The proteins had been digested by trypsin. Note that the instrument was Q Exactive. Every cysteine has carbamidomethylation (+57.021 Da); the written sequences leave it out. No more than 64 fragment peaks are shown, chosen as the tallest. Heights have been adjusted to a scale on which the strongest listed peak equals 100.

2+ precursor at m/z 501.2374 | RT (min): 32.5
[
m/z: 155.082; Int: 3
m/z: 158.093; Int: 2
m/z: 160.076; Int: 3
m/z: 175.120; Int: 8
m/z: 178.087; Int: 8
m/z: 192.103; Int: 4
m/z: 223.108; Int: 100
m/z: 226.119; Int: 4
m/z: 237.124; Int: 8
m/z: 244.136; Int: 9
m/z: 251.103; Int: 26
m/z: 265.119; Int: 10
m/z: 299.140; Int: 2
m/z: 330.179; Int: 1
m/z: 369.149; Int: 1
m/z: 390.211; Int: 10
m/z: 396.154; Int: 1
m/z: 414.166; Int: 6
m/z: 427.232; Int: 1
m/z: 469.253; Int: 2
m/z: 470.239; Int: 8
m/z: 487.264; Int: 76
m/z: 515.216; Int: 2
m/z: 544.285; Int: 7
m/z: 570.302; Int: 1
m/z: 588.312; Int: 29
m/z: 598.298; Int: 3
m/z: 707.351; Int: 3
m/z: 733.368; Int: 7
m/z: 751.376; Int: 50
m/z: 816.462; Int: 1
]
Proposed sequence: SYYTPGASR (very high)
PTMs: none | Molecular formula: C44H64N12O15 | Mass error: -1.2 ppm | Bond coverage: 5 of 8 | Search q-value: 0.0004 | Measured neutral mass: 1000.460 Da
Identified fragments:
155.082 PG internal
158.093 y1-NH3
175.120 y1
223.108 a2
226.119 PGA internal
237.124 YT-CO internal
244.136 y5++
251.103 b2
265.119 YT internal
390.211 y4
396.154 b3-H2O
414.166 b3
469.253 y5-H2O
470.239 y5-NH3
487.264 y5
515.216 b4
570.302 y6-H2O
588.312 y6
733.368 y7-H2O
751.376 y7